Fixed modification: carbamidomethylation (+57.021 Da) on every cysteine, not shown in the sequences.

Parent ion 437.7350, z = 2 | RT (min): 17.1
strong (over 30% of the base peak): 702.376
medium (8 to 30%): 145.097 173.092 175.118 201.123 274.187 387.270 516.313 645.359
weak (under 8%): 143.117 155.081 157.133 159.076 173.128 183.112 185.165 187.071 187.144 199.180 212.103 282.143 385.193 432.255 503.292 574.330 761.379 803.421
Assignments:
mz,ion
175.118,y1
274.187,y2
387.270,y3
516.313,y4
645.359,y5
702.376,y6
803.421,y7
173.092,b2
155.081,b2-H2O
212.103,b3-H2O
145.097,a2
159.076,internal TG
187.071,internal GE
Candidates: {"ATGEQ[Deamidated]IVR": "99%"}
Mass error: -0.2 ppm | Matched intensity: 83% | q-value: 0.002 | Neutral mass: 873.455 Da

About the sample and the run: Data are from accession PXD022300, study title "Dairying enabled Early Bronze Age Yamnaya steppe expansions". Calculus decalcified in EDTA; proteins digested with trypsin by filter-aided sample preparation or SP3; C18 StageTip cleanup; nanoLC-MS/MS on a C18 HSS T3 column, data-dependent HCD on a Q Exactive HF or a Q Exactive. The sample: organism: Homo sapiens; material: dental calculus (ancient). Enzyme used for proteolysis: trypsin. Instrument used: Q Exactive HF.